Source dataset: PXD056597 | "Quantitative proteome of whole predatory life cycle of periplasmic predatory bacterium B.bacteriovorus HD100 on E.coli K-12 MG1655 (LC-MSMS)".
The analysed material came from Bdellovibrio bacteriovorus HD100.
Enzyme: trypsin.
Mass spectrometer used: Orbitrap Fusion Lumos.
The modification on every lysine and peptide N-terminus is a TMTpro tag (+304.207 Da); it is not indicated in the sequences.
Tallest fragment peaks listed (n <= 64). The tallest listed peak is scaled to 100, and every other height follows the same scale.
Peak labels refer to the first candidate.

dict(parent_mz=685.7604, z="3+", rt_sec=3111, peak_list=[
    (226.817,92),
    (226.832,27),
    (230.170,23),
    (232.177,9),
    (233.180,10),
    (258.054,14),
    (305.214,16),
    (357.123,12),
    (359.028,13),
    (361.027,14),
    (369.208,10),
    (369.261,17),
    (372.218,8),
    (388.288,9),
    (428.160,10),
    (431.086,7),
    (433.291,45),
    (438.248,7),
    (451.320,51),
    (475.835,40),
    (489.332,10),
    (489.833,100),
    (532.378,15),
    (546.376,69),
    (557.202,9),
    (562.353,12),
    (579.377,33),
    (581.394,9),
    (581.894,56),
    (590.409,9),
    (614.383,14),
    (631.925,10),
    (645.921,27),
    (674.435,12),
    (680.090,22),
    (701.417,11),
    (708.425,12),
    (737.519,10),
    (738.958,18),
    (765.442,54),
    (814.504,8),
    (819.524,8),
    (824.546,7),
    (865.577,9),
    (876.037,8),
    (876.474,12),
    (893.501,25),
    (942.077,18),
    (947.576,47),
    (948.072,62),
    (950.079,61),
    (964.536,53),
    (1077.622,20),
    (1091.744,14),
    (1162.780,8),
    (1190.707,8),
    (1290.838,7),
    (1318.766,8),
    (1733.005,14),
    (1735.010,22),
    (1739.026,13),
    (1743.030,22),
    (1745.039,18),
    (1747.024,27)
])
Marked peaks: 451.320 y1, 579.377 y2, 708.425 y3, 765.442 y4, 893.501 y5, 964.536 y6, 1077.622 y7, 1190.707 y8, 1318.766 y9, 737.519 b1, 369.261 b1²⁺, 865.577 b2, 433.291 b2²⁺, 489.833 b3²⁺, 1091.744 b4, 546.376 b4²⁺, 1162.780 b5, 581.894 b5²⁺, 1290.838 b6, 645.921 b6²⁺, 674.435 b7²⁺, 738.958 b8²⁺, 562.353 y2-NH3, 876.474 y5-NH3, 438.248 y5-H2O²⁺, 680.090 parent-NH3³⁺, 305.214 tag ion
Candidate sequences: {"KQLIAQGEQK": "99%"}
Modifications: only the fixed ones
Calculated mass: 2054.2670 Da
Explained intensity: 50%